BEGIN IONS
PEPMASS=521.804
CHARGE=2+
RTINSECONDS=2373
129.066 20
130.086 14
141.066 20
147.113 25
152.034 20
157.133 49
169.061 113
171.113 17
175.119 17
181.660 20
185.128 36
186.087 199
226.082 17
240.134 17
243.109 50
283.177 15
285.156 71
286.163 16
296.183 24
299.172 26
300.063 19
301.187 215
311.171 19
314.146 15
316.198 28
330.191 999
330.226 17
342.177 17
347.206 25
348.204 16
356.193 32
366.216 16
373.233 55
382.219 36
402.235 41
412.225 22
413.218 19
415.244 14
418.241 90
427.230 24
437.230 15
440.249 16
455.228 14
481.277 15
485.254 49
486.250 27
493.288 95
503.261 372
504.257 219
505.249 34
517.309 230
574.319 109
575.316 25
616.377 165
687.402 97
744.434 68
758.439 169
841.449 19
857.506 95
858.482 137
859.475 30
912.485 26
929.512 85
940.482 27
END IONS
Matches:
- IANQVVAATR (99%)
Chemical formula: C44H79N15O14; Monoisotopic mass: 1041.5931 Da; Explained intensity: 22%; Protein match: Conserved protein (Rv3256c, O05899); Position in protein: 243-252; Measured neutral mass: 1041.593 Da
Annotated peaks:
175.12  y1
347.21  y3
418.24  y4
517.31  y5
616.38  y6
744.43  y7
858.48  y8
929.51  y9
185.13  b2
299.17  b3
427.23  b4
841.45  y8-NH3
912.49  y9-NH3
157.13  a2
314.15  int(ANQ)
342.18  int(NQV)
Probably mixed in: GQVAIATTPGK [z=2] - y1 147.11, b2 186.09, b3 285.16, y3 301.19, b4 356.19, y4 402.24, y6 574.32, y7 687.40, y8 758.44, y9 857.51

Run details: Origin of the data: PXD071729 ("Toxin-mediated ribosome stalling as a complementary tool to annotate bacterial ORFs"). Material from Mycobacterium tuberculosis H37Rv was analysed. enzyme=trypsin. MS/MS acquired on Orbitrap Eclipse.